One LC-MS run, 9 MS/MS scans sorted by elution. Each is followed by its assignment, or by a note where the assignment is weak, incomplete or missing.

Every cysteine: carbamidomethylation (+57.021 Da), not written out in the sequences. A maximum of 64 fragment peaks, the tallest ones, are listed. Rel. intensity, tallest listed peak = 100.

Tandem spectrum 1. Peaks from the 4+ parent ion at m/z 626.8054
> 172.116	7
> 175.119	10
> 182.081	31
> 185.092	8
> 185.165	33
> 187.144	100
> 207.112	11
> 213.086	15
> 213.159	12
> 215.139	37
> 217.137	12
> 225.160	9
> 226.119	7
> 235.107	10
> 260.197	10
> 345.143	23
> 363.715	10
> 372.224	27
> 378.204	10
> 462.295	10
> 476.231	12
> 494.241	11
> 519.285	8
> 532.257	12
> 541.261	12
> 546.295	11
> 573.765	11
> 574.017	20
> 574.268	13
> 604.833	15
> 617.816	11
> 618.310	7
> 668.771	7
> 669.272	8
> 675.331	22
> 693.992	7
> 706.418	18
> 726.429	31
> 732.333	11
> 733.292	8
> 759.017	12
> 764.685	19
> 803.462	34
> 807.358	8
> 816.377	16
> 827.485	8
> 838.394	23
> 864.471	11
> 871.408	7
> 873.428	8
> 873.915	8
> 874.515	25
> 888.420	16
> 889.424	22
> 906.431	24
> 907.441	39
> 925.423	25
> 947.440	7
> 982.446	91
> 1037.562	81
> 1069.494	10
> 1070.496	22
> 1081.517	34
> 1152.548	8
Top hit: VLPDWFAHDHSNEETPTRPQK 99%
Formula: C111H162N32O35
From protein: Uncharacterized protein (NEMVEDRAFT_v1g232296, A7RUV4)
Order not shown by the fragments: V1-L2, H8-D9, H10-E14, P16-R18, P19-K21
Identified fragments: {"372.224": "y3", "726.429": "y6", "363.715": "y6++", "827.485": "y7", "838.394": "y14++", "873.915": "y15++", "947.440": "y16++", "693.992": "y17+++", "732.333": "y18+++", "764.685": "y19+++", "573.765": "y19++++", "213.159": "b2", "1081.517": "b9", "541.261": "b9++", "532.257": "b9-H2O++", "185.165": "a2", "574.017": "y19++++ iso1", "574.268": "y19++++ iso2"}

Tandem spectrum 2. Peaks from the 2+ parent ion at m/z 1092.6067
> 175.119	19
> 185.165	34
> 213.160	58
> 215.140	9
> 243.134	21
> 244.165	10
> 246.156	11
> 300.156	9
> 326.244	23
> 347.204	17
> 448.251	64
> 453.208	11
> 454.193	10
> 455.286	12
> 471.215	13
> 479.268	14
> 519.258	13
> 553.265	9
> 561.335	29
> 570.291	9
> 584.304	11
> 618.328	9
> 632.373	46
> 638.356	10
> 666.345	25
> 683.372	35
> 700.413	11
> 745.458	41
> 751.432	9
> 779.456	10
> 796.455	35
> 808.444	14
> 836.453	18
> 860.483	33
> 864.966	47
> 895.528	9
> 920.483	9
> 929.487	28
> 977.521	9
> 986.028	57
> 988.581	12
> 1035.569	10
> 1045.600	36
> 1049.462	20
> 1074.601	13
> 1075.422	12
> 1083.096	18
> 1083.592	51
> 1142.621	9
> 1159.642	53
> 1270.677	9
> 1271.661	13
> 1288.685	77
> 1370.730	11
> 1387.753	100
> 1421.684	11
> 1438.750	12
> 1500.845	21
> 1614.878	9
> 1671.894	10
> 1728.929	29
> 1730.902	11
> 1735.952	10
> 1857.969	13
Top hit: IVLEGGNIVENGKN[+0.9840]IAITTAR selected as M+1 90%
Formula: C94H163N27O32
From protein: Agmatine deiminase (NEMVEDRAFT_v1g201408, A7RSD4)
Order not shown by the fragments: none
Identified fragments: {"175.119": "y1", "246.156": "y2", "347.204": "y3", "448.251": "y4", "561.335": "y5", "632.373": "y6", "745.458": "y7", "860.483": "y8", "988.581": "y9", "1045.600": "y10", "1159.642": "y11", "1288.685": "y12", "1387.753": "y13", "1500.845": "y14", "1614.878": "y15", "1671.894": "y16", "836.453": "y16++", "1728.929": "y17", "864.966": "y17++", "1857.969": "y18", "929.487": "y18++", "986.028": "y19++", "1035.569": "y20++", "213.160": "b2", "326.244": "b3", "455.286": "b4", "683.372": "b7", "796.455": "b8", "895.528": "b9", "1438.750": "b14", "1735.952": "b17", "1142.621": "y11-NH3", "1270.677": "y12-H2O", "1271.661": "y12-NH3", "1370.730": "y13-NH3", "920.483": "y18-H2O++", "977.521": "y19-NH3++", "666.345": "b7-NH3", "185.165": "a2", "1083.096": "p-H2O++", "1083.592": "p-NH3++", "215.140": "int IT", "243.134": "int LE", "300.156": "int LEG"}

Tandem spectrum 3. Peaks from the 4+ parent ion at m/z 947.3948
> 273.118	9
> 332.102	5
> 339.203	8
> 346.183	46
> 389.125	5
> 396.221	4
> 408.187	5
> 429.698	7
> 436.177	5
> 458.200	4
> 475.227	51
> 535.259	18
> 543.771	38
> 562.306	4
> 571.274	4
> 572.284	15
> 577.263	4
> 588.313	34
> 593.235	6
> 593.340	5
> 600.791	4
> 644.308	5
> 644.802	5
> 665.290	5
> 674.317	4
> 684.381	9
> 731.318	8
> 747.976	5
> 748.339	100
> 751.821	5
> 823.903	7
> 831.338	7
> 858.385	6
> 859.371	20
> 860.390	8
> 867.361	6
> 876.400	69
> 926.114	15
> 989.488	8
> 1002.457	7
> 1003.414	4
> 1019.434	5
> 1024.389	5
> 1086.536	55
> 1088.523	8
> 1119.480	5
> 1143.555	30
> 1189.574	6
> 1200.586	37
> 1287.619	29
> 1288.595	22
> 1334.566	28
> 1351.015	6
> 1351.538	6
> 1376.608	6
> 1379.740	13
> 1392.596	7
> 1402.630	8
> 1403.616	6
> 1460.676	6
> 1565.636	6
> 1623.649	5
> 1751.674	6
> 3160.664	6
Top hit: TNGYSVDEHSMICAGGAGSSACN[+0.9840]GDSGGPLQCLENGR 60%; TNGYSVDEHSMICAGGAGSSACNGDSGGPLQCLENGR selected as M+1 30%
From protein: Peptidase S1 domain-containing protein (NEMVEDRAFT_v1g199428, A7RMT5)
Identified fragments (first sequence): {"346.183": "y3", "475.227": "y4", "588.313": "y5", "748.339": "y6", "876.400": "y7", "989.488": "y8", "1086.536": "y9", "543.771": "y9++", "1143.555": "y10", "572.284": "y10++", "1200.586": "y11", "600.791": "y11++", "1287.619": "y12", "644.308": "y12++", "1402.630": "y13", "1392.596": "y28++", "273.118": "b3", "436.177": "b4", "1003.414": "b9", "1334.566": "b12", "1565.636": "b14", "1351.015": "b28++", "458.200": "y4-NH3", "571.274": "y5-NH3", "731.318": "y6-NH3", "858.385": "y7-H2O", "859.371": "y7-NH3", "429.698": "y7-H2O++", "535.259": "y9-NH3++", "1623.649": "y32-H2O++", "831.338": "b16-H2O++", "867.361": "b17-NH3++", "408.187": "a4", "339.203": "int PLQ", "396.221": "int GPLQ"}

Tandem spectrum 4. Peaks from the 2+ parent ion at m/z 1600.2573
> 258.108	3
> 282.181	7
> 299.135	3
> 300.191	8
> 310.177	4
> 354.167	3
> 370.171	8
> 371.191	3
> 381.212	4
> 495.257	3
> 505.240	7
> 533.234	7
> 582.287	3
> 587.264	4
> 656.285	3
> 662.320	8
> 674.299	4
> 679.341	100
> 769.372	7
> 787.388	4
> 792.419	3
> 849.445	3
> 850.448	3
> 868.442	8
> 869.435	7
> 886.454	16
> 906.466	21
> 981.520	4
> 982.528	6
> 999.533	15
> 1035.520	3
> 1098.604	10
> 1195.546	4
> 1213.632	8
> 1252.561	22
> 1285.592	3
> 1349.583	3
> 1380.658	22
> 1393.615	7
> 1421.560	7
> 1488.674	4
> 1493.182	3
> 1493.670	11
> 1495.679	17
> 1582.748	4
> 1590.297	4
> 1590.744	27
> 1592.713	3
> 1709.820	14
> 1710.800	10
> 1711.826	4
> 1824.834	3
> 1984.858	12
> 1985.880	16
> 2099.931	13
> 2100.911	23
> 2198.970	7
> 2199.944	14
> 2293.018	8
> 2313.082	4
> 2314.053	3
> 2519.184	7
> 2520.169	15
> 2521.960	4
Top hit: LVSLSEQELVDCDTIDKGCEGGLPSNAYK selected as M+2 99%
Formula: C134H217N35O51S2
From protein: Peptidase C1A papain C-terminal domain-containing protein (NEMVEDRAFT_v1g204928, A7S0K3)
Order not shown by the fragments: L1-V2, L4-S5, E6-E8, T14-I15, Y28-K29
Identified fragments: {"310.177": "y2", "381.212": "y3", "495.257": "y4", "582.287": "y5", "679.341": "y6", "792.419": "y7", "849.445": "y8", "906.466": "y9", "1035.520": "y10", "1195.546": "y11", "1252.561": "y12", "1380.658": "y13", "1495.679": "y14", "1709.820": "y16", "1824.834": "y17", "1984.858": "y18", "2099.931": "y19", "2198.970": "y20", "1349.583": "y24++", "1493.182": "y27++", "300.191": "b3", "886.454": "b8", "999.533": "b9", "1098.604": "b10", "1213.632": "b11", "1488.674": "b13", "2519.184": "b23", "662.320": "y6-NH3", "282.181": "b3-H2O", "868.442": "b8-H2O", "869.435": "b8-NH3", "981.520": "b9-H2O", "1590.744": "p-NH3++", "258.108": "int EQ", "299.135": "int PSN", "370.171": "int PSNA", "371.191": "int QEL", "533.234": "int PSNAY", "850.448": "y8 iso1", "982.528": "b9-H2O iso1", "2520.169": "b23 iso1"}

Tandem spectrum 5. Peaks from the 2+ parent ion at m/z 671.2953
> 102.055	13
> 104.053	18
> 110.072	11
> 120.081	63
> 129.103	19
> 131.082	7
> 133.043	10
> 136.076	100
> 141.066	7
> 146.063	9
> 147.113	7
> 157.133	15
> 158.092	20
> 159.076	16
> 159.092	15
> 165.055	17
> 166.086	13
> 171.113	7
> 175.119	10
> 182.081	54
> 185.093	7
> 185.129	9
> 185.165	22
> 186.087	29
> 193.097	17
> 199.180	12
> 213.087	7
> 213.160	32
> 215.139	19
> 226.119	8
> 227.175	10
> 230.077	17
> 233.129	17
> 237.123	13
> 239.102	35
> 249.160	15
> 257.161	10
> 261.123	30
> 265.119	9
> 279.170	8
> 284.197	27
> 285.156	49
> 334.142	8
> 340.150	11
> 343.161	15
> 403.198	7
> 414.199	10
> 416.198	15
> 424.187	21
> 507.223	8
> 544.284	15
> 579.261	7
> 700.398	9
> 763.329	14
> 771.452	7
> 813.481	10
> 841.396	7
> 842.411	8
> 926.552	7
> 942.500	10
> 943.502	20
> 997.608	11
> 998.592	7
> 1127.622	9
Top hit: NAVMYPYYTGY 99%
Formula: C64H84N12O18S
Order not shown by the fragments: N1-A2, P6-Y8
Identified fragments: {"182.081": "y1", "239.102": "y2", "340.150": "y3", "763.329": "y6", "186.087": "b2", "285.156": "b3", "416.198": "b4", "579.261": "b5", "158.092": "a2", "257.161": "a3", "424.187": "int YPY", "104.053": "imm(M)", "136.076": "imm(Y)"}

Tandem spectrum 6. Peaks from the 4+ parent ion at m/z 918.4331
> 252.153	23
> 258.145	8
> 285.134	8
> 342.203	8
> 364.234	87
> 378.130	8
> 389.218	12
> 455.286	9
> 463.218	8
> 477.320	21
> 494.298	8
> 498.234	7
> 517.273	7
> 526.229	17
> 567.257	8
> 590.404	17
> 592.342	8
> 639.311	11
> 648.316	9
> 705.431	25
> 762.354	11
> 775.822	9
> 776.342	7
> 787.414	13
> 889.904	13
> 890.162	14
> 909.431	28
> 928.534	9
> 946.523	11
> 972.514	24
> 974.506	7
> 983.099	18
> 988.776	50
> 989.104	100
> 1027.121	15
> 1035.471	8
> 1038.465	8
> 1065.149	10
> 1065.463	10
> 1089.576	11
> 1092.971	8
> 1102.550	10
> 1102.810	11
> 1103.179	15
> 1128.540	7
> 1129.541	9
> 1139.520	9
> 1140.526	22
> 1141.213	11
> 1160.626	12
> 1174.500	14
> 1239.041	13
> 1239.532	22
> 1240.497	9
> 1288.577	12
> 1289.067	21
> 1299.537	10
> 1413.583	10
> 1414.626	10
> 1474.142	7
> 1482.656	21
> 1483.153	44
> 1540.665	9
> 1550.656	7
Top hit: LHLLLDPGSFVEYDKYVEHNCTEFNMQNQK selected as M+2 99%
Formula: C163H242N42O51S2
From protein: Propionyl-CoA carboxylase beta chain, mitochondrial (NEMVEDRAFT_v1g188859, A7SED5)
Order not shown by the fragments: L1-L3, P7-S9, K15-E18, N28-K30
Identified fragments: {"389.218": "y3", "517.273": "y4", "648.316": "y5", "762.354": "y6", "909.431": "y7", "1038.465": "y8", "1139.520": "y9", "1299.537": "y10", "1413.583": "y11", "1550.656": "y12", "775.822": "y12++", "1035.471": "y16++", "1092.971": "y17++", "1174.500": "y18++", "1239.041": "y19++", "1288.577": "y20++", "1482.656": "y24++", "988.776": "y24+++", "1027.121": "y25+++", "364.234": "b3", "477.320": "b4", "590.404": "b5", "705.431": "b6", "946.523": "b9", "258.145": "y2-NH3", "1474.142": "y24-NH3++", "928.534": "b9-H2O", "342.203": "int LLD", "455.286": "int LLLD", "463.218": "int SFVE", "989.104": "y24+++ iso1", "1140.526": "y9 iso1", "1483.153": "y24++ iso1"}

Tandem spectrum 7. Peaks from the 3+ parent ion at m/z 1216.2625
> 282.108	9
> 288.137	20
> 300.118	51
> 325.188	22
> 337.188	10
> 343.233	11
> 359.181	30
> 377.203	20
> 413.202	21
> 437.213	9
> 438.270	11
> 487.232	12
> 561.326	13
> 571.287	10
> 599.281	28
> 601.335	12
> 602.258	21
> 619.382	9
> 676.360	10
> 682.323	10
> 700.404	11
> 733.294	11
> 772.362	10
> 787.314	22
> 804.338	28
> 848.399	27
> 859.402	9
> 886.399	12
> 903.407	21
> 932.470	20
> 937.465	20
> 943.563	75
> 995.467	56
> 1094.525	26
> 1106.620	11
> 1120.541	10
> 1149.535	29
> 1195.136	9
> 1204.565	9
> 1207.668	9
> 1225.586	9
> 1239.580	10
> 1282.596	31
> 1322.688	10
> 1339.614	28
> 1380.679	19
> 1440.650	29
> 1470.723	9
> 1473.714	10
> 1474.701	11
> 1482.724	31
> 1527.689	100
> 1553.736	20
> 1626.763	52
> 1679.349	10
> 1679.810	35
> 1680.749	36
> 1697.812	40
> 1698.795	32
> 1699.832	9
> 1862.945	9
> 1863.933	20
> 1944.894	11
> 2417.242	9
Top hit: MGVPSDLWTATQLN[+0.9840]KDYELCDTYPNILYVPK selected as M+1 70%; MGVPSDLWTATQ[+0.9840]LNKDYELCDTYPNILYVPK selected as M+1 20%
From protein: phosphatidylinositol-3,5-bisphosphate 3-phosphatase (NEMVEDRAFT_v1g235730, A7SNP0)
Identified fragments (first sequence): {"343.233": "y3", "619.382": "y5", "943.563": "y8", "1106.620": "y9", "1207.668": "y10", "1322.688": "y11", "1482.724": "y12", "1380.679": "y23++", "1473.714": "y24++", "1679.810": "y28++", "288.137": "b3", "682.323": "b7-H2O", "1626.763": "b15-NH3", "282.108": "int PSD-H2O", "300.118": "int PSD", "325.188": "int PNI", "413.202": "int PSDL", "438.270": "int PNIL", "599.281": "int PSDLW", "601.335": "int PNILY", "700.404": "int PNILYV"}

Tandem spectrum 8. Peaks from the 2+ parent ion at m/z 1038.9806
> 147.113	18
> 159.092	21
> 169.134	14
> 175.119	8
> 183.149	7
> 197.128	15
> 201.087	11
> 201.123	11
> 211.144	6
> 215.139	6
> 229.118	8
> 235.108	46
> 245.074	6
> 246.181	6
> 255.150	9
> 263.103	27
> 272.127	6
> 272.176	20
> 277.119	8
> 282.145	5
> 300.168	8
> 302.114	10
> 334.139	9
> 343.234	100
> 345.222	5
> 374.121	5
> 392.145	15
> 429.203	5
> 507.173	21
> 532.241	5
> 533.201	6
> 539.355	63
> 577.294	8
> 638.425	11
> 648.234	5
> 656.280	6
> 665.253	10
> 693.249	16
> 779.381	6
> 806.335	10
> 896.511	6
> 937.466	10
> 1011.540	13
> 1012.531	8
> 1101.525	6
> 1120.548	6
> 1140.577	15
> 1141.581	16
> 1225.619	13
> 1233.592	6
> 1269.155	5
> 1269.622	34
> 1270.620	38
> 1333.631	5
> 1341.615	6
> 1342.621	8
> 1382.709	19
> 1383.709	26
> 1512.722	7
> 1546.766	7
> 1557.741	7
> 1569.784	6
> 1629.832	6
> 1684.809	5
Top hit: DFEDWLEEDEEVPVPVK selected as M+2 99%
Formula: C94H135N19O34
From protein: RRM domain-containing protein (NEMVEDRAFT_v1g189386, A7SFY3)
Order not shown by the fragments: D1-F2, P13-V14
Identified fragments: {"147.113": "y1", "246.181": "y2", "343.234": "y3", "539.355": "y5", "638.425": "y6", "896.511": "y8", "1011.540": "y9", "1140.577": "y10", "1269.622": "y11", "1382.709": "y12", "263.103": "b2", "392.145": "b3", "507.173": "b4", "693.249": "b5", "806.335": "b6", "235.108": "a2", "665.253": "a5", "169.134": "int VP-CO", "197.128": "int VP", "201.123": "int EV-CO", "229.118": "int EV", "245.074": "int ED", "272.176": "int WL-CO", "277.119": "int FE", "300.168": "int WL", "302.114": "int DW", "374.121": "int EED", "159.092": "imm(W)", "1141.581": "y10 iso1", "1270.620": "y11 iso1", "1383.709": "y12 iso1"}

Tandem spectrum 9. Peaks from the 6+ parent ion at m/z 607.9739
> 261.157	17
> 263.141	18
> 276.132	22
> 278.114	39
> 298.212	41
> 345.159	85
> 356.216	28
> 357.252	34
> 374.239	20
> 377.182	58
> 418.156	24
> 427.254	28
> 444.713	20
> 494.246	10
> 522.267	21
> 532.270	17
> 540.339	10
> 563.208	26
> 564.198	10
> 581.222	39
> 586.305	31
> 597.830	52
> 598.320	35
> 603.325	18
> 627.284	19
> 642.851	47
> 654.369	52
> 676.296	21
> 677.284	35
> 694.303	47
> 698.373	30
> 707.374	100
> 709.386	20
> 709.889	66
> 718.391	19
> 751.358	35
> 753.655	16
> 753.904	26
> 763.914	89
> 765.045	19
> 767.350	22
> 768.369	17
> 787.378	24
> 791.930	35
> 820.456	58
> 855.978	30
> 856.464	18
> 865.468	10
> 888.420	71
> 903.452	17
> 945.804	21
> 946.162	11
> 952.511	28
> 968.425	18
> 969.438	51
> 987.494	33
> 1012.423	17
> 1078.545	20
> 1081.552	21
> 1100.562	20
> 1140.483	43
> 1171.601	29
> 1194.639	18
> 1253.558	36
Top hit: SNTDYIIGADSVLHESEDLFQLIESHENKPLK selected as M+1 90%
Formula: C160H249N41O56
From protein: PDZ GRASP-type domain-containing protein (NEMVEDRAFT_v1g80798, A7RGG6)
Order not shown by the fragments: S1-D4, G8-L13, E15-L19, S25-K29, P30-K32
Identified fragments: {"357.252": "y3", "952.511": "y8", "1081.552": "y9", "1194.639": "y10", "597.830": "y10++", "654.369": "y11++", "718.391": "y12++", "791.930": "y13++", "1078.545": "y18++", "765.045": "y19+++", "945.804": "y25+++", "418.156": "b4", "581.222": "b5", "694.303": "b6", "532.270": "y9-H2O++", "709.386": "y12-H2O++", "709.889": "y12-NH3++", "563.208": "b5-H2O", "564.198": "b5-NH3", "676.296": "b6-H2O", "677.284": "b6-NH3", "356.216": "int LIE"}

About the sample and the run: The sample was sourced from Nematostella vectensis. The peptides result from digestion with trypsin. Fragmentation was carried out by HCD, with Q Exactive as the instrument.